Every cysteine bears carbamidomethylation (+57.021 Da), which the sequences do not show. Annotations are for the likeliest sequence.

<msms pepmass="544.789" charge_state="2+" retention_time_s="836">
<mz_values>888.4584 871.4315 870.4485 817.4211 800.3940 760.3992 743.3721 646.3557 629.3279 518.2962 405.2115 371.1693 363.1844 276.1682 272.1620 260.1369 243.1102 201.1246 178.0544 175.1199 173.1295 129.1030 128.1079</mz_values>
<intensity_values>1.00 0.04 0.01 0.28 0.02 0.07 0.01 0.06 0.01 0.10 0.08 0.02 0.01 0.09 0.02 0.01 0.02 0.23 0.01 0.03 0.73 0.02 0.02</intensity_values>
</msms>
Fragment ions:
175.12 → y1 +R
276.17 → y2 +T
405.21 → y3 +E
518.30 → y4 +I
646.36 → y5 +Q
760.40 → y6 +N
817.42 → y7 +G
888.46 → y8 +A
201.12 → b2 +TV
272.16 → b3 +A
629.33 → y5-NH3
743.37 → y6-NH3
800.39 → y7-NH3
870.45 → y8-H2O
871.43 → y8-NH3
173.13 → a2
243.11 → NQ internal
371.17 → AGNQ internal
Best hit: TVAGNQIETR [99%]
Formula: C44H77N15O17
Cleavages seen: 8 of 9
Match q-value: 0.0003
Taxon: Kuenenia stuttgartiensis
Measured neutral mass: 1087.563 Da
Stretches of unproven order: T1-V2

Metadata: The sample comes from Candidatus Kuenenia stuttgartensis. Digestion protease: trypsin. The fragmentation method was HCD, and the measurements were made on Orbitrap Fusion.